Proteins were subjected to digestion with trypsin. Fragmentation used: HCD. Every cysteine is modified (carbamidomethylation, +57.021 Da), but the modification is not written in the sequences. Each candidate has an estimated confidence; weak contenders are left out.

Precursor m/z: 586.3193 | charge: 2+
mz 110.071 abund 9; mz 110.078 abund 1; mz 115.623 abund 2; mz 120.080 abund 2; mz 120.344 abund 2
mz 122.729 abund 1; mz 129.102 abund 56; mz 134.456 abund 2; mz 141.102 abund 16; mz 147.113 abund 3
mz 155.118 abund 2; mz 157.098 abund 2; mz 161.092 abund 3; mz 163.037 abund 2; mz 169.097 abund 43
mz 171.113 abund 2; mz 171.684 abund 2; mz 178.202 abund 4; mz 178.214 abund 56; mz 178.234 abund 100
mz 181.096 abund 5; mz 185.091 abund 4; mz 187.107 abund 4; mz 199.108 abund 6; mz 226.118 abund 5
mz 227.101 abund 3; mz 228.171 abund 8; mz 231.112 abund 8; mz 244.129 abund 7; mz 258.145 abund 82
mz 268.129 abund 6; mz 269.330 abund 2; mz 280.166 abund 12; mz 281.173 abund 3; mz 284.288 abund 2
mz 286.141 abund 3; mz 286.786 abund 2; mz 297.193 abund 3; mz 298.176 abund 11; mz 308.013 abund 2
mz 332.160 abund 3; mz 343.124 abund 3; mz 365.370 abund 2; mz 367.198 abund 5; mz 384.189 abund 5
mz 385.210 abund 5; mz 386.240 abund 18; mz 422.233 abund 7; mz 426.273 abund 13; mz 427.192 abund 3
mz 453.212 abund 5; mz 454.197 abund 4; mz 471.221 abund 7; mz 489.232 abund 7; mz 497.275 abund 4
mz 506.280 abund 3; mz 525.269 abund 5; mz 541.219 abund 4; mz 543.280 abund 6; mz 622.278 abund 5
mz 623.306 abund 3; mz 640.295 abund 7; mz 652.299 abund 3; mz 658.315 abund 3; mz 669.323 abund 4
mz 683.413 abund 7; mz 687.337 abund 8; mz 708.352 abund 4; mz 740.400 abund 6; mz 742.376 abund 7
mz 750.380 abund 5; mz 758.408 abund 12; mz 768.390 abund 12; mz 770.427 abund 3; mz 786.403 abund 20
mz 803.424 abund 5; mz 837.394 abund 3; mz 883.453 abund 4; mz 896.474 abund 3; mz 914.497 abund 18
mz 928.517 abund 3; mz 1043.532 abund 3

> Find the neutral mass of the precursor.
Using (m/z − 1.00728) × 2, the mass is 1170.624 Da.

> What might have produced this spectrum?
1) KDGTSPTVKPAA (prob. 0.99)

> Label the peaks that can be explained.
161.092,y2+
258.145,y3+
386.240,y4+
683.413,y7+
770.427,y8+
928.517,y10+
1043.532,y11+
244.129,b2+
489.232,b5+
687.337,b7+
786.403,b8+
914.497,b9+
506.280,b10++
226.118,b2-H2O+
227.101,b2-NH3+
384.189,b4-H2O+
471.221,b5-H2O+
669.323,b7-H2O+
768.390,b8-H2O+
896.474,b9-H2O+
497.275,b10-H2O++
758.408,a8+
268.129,internal TSP-H2O
280.166,internal PTV-H2O
286.141,internal TSP
297.193,internal KPA
298.176,internal PTV
385.210,internal SPTV
426.273,internal PTVK

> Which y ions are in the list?
y2, y3, y4, y7, y8, y10 and y11.